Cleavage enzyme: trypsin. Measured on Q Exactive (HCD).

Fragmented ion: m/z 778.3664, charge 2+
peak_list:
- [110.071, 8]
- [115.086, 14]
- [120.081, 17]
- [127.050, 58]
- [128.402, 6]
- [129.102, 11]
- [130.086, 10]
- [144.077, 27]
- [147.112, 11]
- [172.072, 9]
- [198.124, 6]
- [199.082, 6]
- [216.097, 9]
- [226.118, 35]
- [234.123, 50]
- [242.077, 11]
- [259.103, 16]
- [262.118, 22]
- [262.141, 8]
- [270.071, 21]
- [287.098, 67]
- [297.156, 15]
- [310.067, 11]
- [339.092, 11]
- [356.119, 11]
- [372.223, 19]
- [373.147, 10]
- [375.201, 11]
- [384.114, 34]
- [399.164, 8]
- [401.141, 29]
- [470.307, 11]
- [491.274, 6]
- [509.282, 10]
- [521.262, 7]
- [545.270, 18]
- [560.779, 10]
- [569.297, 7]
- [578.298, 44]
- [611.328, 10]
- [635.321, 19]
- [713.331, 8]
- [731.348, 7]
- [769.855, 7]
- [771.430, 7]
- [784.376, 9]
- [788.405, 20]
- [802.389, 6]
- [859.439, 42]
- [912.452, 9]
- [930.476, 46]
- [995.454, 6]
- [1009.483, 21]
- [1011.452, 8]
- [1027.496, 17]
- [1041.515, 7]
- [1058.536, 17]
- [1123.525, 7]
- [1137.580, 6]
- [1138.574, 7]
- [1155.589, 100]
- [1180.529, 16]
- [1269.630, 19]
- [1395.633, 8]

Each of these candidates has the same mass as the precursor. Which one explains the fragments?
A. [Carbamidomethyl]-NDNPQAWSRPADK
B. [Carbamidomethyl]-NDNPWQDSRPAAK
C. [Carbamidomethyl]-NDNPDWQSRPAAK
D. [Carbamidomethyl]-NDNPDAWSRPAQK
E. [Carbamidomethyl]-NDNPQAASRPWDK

E.

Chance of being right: 0.85
What each peak is: y1-H2O (129.102), y1-NH3 (130.086), a1 (144.077), y1 (147.112), b1 (172.072), internal PQ-CO (198.124), internal PQ (226.118), a2 (259.103), y2 (262.141), b2-NH3 (270.071), b2 (287.098), internal PQA (297.156), a3 (373.147), b3-NH3 (384.114), internal PWD (399.164), b3 (401.141), y9-NH3(2+) (521.262), y4 (545.270), y10-H2O(2+) (569.297), y10(2+) (578.298), internal PQAASR (611.328), y11(2+) (635.321), precursor-NH3(2+) (769.855), y6 (788.405), y7 (859.439), y8 (930.476), b9 (1011.452), y9-NH3 (1041.515), y9 (1058.536), y10-H2O (1137.580), y10-H2O 13C (1138.574), y10 (1155.589), y11 (1269.630)